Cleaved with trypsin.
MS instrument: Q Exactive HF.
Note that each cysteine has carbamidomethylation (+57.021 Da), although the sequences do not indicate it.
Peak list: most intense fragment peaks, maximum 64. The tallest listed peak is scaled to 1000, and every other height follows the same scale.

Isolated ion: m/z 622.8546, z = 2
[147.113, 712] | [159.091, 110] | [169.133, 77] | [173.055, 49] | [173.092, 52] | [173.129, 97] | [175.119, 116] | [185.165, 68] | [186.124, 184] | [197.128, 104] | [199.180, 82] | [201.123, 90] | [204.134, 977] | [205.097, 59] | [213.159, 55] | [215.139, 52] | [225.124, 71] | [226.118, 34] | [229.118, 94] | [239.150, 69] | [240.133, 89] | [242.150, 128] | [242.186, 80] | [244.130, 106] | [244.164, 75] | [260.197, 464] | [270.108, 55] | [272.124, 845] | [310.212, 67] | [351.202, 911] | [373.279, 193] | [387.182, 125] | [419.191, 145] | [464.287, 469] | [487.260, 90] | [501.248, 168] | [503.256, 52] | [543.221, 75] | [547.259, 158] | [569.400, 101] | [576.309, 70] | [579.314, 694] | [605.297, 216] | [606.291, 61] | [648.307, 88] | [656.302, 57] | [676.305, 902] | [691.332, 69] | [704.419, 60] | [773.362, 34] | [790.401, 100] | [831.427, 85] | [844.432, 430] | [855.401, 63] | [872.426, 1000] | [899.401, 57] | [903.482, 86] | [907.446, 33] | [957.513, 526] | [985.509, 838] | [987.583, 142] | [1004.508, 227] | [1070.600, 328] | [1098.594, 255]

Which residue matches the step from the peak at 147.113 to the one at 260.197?
gap=113.084; residue=leucine or isoleucine (L/I); residue mass=113.084

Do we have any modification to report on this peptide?
No modification to report.

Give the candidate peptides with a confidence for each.
RGGFEEPVLLK, probability 99%

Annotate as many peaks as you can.
147.113 = y1 | 169.133 = internal-PV-CO | 185.165 = internal-VL-CO | 197.128 = internal-PV | 205.097 = internal-GF | 213.159 = internal-VL | 242.186 = y2-H2O | 260.197 = y2 | 310.212 = internal-PVL | 373.279 = y3 | 387.182 = b7²⁺ | 547.259 = b5 | 569.400 = y5 | 648.307 = a6 | 676.305 = b6 | 773.362 = b7 | 844.432 = a8 | 855.401 = b8-NH3 | 872.426 = b8 | 957.513 = a9 | 985.509 = b9 | 1070.600 = a10 | 1098.594 = b10

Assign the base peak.
The signal at m/z 872.426 is annotated b8: the first 8 residues (RGGFEEPV), charge 1+.

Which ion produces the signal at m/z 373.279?
mz=373.279; ion=y3; description=the last 3 residues (LLK), charge 1+